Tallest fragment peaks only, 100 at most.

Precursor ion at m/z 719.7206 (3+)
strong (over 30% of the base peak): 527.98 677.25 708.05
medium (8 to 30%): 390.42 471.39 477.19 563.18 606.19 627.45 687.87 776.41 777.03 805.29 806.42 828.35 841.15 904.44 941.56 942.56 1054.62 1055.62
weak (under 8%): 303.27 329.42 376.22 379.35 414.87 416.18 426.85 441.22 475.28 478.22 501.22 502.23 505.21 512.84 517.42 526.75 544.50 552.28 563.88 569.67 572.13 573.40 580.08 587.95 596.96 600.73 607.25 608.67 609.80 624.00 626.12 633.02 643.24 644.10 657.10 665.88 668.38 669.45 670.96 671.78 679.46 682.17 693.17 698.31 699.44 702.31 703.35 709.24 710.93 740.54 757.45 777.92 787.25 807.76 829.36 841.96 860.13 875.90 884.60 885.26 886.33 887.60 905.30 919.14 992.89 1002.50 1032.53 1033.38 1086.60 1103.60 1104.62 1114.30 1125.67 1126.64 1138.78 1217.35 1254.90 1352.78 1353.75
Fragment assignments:
- 477.19: y4
- 606.19: y5
- 677.25: y6
- 805.29: y7
- 904.44: y8
- 1032.53: y9
- 552.28: y10^2+
- 643.24: b4
- 757.45: b5
- 828.35: b6
- 941.56: b7
- 471.39: b7^2+
- 1054.62: b8
- 527.98: b8^2+
- 1125.67: b9
- 563.18: b9^2+
- 627.45: b10^2+
- 1352.78: b11
- 776.41: b13^2+
- 841.15: b14^2+
- 478.22: y4 iso1
- 607.25: y5 iso1
- 806.42: y7 iso1
- 829.36: b6 iso1
- 905.30: y8 iso1
- 942.56: b7 iso1
- 1055.62: b8 iso1
- 1126.64: b9 iso1
Possible sequences:
* [TMT6plex]-LDNANALIAQVQAESSQR: high
Modifications: a TMT 6/10/11-plex tag on the N-terminus
Elemental formula: C87[13C]4H154N27[15N]O32
Calculated mass: 2156.1388 Da
Mass error: +0.5 ppm
Cleavages seen: 11 of 17
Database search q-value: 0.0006
Protein: Uncharacterized protein (PAPYR_10376, A0ABQ8U645)
Location: 260-277
Organism: Paratrimastix pyriformis

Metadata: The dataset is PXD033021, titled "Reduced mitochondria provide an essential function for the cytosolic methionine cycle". The sample is from Paratrimastix pyriformis. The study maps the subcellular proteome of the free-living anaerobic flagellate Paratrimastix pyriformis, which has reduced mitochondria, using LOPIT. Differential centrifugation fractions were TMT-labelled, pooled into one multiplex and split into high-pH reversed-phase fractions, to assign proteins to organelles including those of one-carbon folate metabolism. Experimental condition: material: cells; tmt channels: differential centrifugation subcellular fractions (LOPIT). enzyme=trypsin. Which instrument and fragmentation? Orbitrap Fusion and CID. Fragment masses are of low resolution, good to about 0.5 m/z.